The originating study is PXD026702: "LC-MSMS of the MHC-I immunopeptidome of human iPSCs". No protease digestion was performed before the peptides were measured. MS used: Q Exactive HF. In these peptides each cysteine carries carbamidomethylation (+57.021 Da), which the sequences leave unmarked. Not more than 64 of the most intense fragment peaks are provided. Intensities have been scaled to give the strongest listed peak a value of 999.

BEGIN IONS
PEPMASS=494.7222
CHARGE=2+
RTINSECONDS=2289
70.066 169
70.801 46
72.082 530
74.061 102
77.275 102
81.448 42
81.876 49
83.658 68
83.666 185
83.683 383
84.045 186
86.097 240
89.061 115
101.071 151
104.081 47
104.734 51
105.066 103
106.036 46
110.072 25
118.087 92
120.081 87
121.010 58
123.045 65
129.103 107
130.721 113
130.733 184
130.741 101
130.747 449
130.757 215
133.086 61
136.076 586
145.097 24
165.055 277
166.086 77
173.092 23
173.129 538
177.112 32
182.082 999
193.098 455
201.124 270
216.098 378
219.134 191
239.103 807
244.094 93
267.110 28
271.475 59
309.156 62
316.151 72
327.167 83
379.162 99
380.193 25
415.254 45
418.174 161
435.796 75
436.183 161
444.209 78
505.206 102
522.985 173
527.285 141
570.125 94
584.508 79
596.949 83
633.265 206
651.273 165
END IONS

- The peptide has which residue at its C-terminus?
  Y, that is, tyrosine.

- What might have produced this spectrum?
  SQYGSQVGY
Chance of being right: 0.99

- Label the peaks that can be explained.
  Imm-V at 72.082 | Imm-Q-NH3 at 84.045 | Imm-Q at 101.071 | Imm-Y at 136.076 | y1 at 182.082 | b2 at 216.098 | y2 at 239.103 | b3 at 379.162 | b4-H2O at 418.174 | b4 at 436.183 | b5-H2O at 505.206 | b6-H2O at 633.265 | b6 at 651.273

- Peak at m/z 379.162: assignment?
  Peak at m/z 379.162, assigned b3: the first 3 residues (SQY), charge 1+.

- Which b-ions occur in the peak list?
  b2, b3, b4 and b6.

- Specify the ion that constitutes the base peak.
  At m/z 182.082: y1, corresponding to the last residue (Y), charge 1+.